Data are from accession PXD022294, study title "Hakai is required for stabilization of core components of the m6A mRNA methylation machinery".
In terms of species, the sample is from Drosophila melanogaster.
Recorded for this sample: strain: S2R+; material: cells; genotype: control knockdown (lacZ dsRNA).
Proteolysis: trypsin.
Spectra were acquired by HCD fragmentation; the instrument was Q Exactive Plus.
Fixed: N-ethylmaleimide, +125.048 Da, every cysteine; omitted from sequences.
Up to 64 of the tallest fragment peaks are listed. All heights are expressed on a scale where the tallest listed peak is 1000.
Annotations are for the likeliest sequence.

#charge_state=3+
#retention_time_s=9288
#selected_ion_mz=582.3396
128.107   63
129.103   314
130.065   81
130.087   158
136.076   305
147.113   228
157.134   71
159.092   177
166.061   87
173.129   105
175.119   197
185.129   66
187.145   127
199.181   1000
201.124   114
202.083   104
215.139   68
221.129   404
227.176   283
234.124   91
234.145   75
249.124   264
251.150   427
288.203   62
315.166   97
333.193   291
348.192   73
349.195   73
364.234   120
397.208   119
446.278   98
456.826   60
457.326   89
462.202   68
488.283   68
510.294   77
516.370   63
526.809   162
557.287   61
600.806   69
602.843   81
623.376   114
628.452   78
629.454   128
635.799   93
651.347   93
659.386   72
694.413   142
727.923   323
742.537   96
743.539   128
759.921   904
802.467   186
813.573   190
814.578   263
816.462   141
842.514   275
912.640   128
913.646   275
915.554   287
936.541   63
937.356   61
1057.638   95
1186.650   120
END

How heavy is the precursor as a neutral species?
The neutral mass is 1743.997 Da, from (m/z − 1.00728) × 3.

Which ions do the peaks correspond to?
147.113 y1 +K
333.193 y2 +W
446.278 y3 +I
842.514 y7
1057.638 y9 +SK
602.843 y10^2 +M(ox)
659.386 y11^2 +L
759.921 y13^2 +SN
816.462 y14^2 +I
227.176 b2 +LI
129.103 y1-H2O
130.087 y1-NH3
727.923 y13-CH4SO^2
199.181 a2
315.166 ISN internal
462.202 SNLM(ox) internal
159.092 immonium W

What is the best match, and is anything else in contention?
LISNLM(ox)SKPSLVIWK, 0.99